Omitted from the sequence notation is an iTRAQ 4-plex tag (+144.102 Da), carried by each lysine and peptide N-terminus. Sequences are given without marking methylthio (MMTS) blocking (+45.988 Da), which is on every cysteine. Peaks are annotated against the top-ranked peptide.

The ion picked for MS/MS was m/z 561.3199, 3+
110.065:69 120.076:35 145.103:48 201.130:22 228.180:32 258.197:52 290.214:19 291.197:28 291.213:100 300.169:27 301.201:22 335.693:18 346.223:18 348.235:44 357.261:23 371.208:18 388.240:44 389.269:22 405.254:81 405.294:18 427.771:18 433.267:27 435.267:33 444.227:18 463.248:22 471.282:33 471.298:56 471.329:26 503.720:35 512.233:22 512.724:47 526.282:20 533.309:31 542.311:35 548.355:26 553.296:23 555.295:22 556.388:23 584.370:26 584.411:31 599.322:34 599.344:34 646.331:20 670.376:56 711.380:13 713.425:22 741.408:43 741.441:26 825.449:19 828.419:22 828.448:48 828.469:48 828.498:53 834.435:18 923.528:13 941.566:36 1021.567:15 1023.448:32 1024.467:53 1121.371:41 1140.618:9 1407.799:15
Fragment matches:
- 258.197: b1
- 291.213: y1
- 300.169: y4^2+
- 335.693: y5^2+
- 357.261: b2
- 371.208: y6^2+
- 405.254: y2
- 471.298: b3
- 542.311: y3
- 599.344: y4
- 670.376: y5
- 713.425: b5
- 741.408: y6
- 828.469: b6
- 923.528: b7-18
- 1140.618: b10
Possible peptides:
1) IVNLEDLAAGHNK 99%
Mass error: -1.4 ppm
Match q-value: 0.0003
Measured neutral mass: 1680.938 Da

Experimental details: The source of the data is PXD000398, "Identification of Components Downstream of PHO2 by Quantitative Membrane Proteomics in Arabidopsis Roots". Taxon: Arabidopsis thaliana. The study searched for proteins downstream of the ubiquitin-conjugating enzyme PHO2 in Arabidopsis roots. It used iTRAQ-labelled quantitative membrane proteomics, comparing wild type and the pho2 mutant under two phosphate growth conditions, with SCX-fractionated replicate sets. Sample conditions: material: root; fraction: SCX fraction 48. The proteins had been digested by trypsin. Spectrometer: TripleTOF 5600.